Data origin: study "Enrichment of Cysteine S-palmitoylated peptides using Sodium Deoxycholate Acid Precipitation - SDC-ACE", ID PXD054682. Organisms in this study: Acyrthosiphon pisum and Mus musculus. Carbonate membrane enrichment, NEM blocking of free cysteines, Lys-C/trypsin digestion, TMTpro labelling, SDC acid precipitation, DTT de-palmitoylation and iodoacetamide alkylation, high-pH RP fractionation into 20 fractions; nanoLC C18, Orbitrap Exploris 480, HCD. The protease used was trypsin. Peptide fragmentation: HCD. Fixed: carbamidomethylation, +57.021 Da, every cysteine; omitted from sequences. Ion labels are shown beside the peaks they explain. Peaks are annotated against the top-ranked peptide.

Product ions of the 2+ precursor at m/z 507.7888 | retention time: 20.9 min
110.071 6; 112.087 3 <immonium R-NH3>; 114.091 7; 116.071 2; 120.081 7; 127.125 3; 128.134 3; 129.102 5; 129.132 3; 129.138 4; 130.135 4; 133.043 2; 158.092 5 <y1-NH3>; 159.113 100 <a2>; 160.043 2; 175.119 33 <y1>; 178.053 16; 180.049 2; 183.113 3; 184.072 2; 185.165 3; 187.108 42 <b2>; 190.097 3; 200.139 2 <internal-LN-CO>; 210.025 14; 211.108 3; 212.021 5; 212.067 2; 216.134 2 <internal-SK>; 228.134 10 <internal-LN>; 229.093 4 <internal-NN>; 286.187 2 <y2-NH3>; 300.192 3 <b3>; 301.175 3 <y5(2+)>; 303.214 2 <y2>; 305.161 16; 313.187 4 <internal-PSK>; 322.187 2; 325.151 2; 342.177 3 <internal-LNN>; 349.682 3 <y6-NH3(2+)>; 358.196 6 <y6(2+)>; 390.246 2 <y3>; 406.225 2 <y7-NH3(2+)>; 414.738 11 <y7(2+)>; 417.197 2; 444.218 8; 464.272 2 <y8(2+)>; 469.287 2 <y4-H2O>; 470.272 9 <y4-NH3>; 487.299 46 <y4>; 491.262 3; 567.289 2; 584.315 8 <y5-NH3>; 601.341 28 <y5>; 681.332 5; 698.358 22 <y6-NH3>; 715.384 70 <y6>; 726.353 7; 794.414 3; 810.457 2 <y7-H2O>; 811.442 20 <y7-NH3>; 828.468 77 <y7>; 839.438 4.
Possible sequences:
1. SVLNNPSKR [very high]
PTMs: none; Calculated monoisotopic mass: 1013.5618 Da; Mass error: +1.2 ppm; Matched intensity: 78%; Backbone bonds with an ion: 8 of 8; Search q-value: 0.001; Neutral mass: 1013.563 Da; Order not shown by the fragments: none